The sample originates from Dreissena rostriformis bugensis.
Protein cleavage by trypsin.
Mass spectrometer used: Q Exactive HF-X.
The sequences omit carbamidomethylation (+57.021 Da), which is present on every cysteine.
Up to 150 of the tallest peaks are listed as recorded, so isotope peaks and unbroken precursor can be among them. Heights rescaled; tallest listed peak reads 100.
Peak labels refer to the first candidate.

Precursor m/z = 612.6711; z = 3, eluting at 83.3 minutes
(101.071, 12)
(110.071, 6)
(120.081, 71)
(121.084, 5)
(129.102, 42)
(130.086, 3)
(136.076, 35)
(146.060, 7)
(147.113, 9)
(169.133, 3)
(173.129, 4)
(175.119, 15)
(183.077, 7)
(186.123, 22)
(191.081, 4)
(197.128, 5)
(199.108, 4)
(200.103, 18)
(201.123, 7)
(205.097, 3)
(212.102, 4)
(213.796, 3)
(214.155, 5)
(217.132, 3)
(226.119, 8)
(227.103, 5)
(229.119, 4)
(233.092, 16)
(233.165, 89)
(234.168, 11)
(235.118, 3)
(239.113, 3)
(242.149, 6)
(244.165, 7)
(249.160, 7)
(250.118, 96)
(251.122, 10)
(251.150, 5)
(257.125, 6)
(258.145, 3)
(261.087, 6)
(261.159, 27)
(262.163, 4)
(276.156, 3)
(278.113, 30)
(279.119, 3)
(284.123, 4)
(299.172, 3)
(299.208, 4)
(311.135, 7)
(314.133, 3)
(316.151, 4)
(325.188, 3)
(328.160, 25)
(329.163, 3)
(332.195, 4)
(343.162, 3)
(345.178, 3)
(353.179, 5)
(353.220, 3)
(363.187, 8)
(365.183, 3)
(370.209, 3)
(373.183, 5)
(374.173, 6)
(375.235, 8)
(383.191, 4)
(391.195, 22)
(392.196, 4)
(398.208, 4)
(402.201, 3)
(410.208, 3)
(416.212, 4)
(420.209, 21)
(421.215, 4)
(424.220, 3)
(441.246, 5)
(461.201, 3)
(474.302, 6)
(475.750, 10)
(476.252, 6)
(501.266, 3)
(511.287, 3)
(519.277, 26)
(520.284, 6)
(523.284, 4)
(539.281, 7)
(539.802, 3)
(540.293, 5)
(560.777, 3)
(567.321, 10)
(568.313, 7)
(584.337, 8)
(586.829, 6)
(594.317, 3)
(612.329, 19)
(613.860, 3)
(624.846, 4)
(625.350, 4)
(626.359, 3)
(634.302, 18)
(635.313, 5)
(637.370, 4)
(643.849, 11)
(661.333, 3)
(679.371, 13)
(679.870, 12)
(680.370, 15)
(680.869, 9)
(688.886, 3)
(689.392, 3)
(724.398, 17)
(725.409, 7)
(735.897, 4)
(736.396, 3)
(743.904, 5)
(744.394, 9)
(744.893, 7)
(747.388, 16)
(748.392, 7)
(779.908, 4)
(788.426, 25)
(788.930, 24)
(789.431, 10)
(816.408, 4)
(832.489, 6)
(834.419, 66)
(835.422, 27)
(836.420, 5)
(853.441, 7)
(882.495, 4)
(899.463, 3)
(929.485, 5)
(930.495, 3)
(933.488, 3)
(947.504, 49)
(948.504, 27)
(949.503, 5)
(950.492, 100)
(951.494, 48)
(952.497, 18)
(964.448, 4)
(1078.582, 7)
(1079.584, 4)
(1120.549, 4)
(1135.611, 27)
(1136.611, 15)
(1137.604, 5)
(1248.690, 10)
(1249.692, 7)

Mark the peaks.
175.119 [y1 +R]; 375.235 [y3 +TV]; 474.302 [y4 +V]; 637.370 [y5 +Y]; 724.398 [y6 +S]; 853.441 [y7 +E]; 950.492 [y8 +P]; 475.750 [y8++]; 1078.582 [y9 +K]; 539.802 [y9++]; 1135.611 [y10 +G]; 568.313 [y10++]; 1248.690 [y11 +L]; 624.846 [y11++]; 688.886 [y12++ +Q]; 788.426 [y14++ +AQ]; 261.159 [b2 +FI]; 332.195 [b3 +A]; 680.370 [y12-NH3++]; 743.904 [y13-H2O++]; 744.394 [y13-NH3++]; 779.908 [y14-NH3++]; 233.165 [a2]; 299.172 [internal QLG]; 299.208 [internal LGK]; 314.133 [internal PES]; 328.160 [internal AQQ]; 370.209 [internal QQL]; 441.246 [internal IAQQ]; 101.071 [imm. Q]; 120.081 [imm. F]; 136.076 [imm. Y]; 121.084 [imm. F M+1]; 234.168 [a2 M+1]; 262.163 [b2 M+1]; 329.163 [internal AQQ M+1]; 476.252 [y8++ M+1]; 625.350 [y11++ M+1]; 680.869 [y12-NH3++ M+1]; 689.392 [y12++ M+1]; 744.893 [y13-NH3++ M+1]; 788.930 [y14++ M+1]; 789.431 [y14++ M+2]; 951.494 [y8 M+1]; 952.497 [y8 M+2]; 1079.584 [y9 M+1]; 1136.611 [y10 M+1]; 1249.692 [y11 M+1]

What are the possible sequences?
FIAQQLGKPESYVTVR [firm, 99%]